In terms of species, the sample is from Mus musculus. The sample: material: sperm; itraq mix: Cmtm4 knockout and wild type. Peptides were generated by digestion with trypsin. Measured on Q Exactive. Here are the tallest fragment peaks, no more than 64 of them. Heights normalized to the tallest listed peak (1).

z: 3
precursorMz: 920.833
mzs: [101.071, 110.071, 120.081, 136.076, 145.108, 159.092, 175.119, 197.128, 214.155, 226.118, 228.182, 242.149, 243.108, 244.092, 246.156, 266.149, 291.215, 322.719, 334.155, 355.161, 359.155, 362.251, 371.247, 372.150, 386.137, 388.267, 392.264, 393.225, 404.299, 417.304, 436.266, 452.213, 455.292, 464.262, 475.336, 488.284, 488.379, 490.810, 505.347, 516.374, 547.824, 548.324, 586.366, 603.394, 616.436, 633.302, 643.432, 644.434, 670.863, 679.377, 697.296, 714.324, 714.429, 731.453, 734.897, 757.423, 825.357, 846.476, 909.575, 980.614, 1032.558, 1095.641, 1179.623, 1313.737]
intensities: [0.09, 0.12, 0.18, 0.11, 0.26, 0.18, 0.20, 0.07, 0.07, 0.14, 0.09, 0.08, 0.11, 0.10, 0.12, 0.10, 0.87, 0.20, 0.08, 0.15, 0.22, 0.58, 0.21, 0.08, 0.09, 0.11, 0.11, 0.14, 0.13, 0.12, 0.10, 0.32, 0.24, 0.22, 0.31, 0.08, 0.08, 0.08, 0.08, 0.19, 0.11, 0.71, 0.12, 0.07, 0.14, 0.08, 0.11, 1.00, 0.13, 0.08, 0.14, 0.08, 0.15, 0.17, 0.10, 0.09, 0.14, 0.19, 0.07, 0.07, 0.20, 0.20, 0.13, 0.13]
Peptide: (itraq4)-K(itraq4)VQPPAADMNQLFWDQQLAK(itraq4)
Confidence in the match: 0.99
Matched intensity: 74% | Backbone bonds with an ion: 17 of 19 | Protein: GLIPR1-like protein 1 (Glipr1l1, Q9DAG6) | Residues: 55-74 | Organism: Mus musculus
Annotation:
101.071	imm(Q)
120.081	imm(F)
145.108	intact tag
159.092	imm(W)
214.155	int QL-28
226.118	int QP
242.149	int QL
243.108	int NQ
244.092	int DQ
266.149	int PPA
291.215	y1
322.719	b3(2+)
334.155	int FW
355.161	int PAAD
362.251	y2
371.247	b4(2+)
372.150	int DQQ
417.304	b1
452.213	int PPAAD
455.292	b6(2+)
475.336	y3
488.379	a2
490.810	b7(2+)
516.374	b2
548.324	b8(2+)
586.366	y4-17
603.394	y4
616.436	a3
644.434	b3
670.863	b10(2+)
714.429	y5-17
731.453	y5
734.897	b11(2+)
846.476	y6
909.575	b6
980.614	b7
1032.558	y7
1095.641	b8
1179.623	y8